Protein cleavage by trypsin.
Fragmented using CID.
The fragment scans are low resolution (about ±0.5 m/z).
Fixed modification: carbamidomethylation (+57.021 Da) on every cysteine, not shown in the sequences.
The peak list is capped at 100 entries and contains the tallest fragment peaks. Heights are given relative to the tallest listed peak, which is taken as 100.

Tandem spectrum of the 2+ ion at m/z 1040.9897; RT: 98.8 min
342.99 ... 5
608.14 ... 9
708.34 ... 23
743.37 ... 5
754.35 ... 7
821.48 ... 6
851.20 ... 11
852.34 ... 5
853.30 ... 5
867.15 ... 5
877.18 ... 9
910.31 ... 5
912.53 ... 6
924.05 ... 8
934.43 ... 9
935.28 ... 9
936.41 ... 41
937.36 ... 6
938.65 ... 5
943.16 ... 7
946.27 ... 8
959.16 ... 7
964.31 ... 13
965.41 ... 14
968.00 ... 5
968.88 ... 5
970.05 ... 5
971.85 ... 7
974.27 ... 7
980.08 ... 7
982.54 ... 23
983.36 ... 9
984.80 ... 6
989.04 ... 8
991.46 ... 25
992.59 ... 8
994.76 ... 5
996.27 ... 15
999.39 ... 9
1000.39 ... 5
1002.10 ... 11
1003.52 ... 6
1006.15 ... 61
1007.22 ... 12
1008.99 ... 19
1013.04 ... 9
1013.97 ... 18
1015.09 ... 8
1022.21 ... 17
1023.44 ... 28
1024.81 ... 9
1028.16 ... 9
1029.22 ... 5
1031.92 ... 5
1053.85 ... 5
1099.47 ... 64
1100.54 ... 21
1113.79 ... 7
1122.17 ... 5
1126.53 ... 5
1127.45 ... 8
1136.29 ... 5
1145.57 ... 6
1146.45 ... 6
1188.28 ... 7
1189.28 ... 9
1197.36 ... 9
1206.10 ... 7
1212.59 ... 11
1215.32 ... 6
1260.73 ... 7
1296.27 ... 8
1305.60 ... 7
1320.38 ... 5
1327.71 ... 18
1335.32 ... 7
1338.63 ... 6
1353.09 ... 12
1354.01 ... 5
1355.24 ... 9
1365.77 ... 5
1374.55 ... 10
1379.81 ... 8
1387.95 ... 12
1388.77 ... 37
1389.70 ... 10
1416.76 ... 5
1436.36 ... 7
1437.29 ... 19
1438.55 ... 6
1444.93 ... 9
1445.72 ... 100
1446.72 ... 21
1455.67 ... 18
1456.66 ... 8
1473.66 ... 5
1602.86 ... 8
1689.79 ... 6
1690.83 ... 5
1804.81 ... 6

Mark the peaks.
708.34: y6, 821.48: y7 +L, 936.41: y8 +D, 1099.47: y9 +Y, 1212.59: y10 +I, 1327.71: y11 +D, 1455.67: y12 +Q, 1602.86: y13 +F, 1689.79: y14 +S, 1804.81: y15 +D, 754.35: b6, 1145.57: b9 +DIY, 608.14: b5-H2O, 851.20: b7-H2O, 964.31: b8-H2O, 965.41: b8-NH3, 1127.45: b9-H2O, 1031.92: prec-H2O^2, 937.36: y8 M+1, 1100.54: y9 M+1, 1146.45: b9 M+1, 1456.66: y12 M+1, 1690.83: y14 M+1

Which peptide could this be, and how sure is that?
EFDSFQDIYDLYDGLLK - 99%

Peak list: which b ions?
b6 and b9.

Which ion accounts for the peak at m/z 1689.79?
m/z 1689.79 is assigned as y14, that is, the last 14 residues (SFQDIYDLYDGLLK), charge 1+.

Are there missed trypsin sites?
None present.

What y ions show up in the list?
y6, y7, y8, y9, y10, y11, y12, y13, y14 and y15.